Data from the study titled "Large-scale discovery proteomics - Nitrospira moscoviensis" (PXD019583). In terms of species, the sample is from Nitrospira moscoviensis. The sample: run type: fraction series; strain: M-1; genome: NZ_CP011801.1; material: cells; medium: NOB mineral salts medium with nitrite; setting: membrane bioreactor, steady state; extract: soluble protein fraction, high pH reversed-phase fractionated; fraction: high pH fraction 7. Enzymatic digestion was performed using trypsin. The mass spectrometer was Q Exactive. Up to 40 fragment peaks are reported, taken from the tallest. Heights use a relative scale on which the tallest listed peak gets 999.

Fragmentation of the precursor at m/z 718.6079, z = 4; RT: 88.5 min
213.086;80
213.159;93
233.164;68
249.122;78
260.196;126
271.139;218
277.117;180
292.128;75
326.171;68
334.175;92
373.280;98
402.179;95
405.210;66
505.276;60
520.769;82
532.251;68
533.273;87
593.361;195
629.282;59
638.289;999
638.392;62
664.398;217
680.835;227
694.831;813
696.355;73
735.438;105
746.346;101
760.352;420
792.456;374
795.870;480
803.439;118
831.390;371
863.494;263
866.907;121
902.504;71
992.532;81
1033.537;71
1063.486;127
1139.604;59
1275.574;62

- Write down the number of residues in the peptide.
  The peptide is 27 residues long.

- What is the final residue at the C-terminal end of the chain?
  K (lysine).

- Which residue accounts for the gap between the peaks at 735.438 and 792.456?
  The gap amounts to 57.018; the matching residue is glycine (G) at residue mass 57.021.

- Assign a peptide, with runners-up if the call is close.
  VIVHTSHC(cam)EPDIMAAAFEAGAAGYLIK
Match probability: 0.99

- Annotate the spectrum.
  213.086 → int(PD)
213.159 → b2
249.122 → int(FE-CO)
260.196 → y2
271.139 → int(AGAA)
277.117 → int(FE)
292.128 → int(AGY)
326.171 → int(PDI)
334.175 → int(GYL)
373.280 → y3
405.210 → int(AGYL)
532.251 → b9++
593.361 → y5
629.282 → b11-H2O++
638.289 → b11++
664.398 → y6
694.831 → b12++
735.438 → y7
760.352 → b13++
792.456 → y8
795.870 → b14++
831.390 → b15++
863.494 → y9
866.907 → b16++
992.532 → y10
1063.486 → b9
1139.604 → y11
1275.574 → b11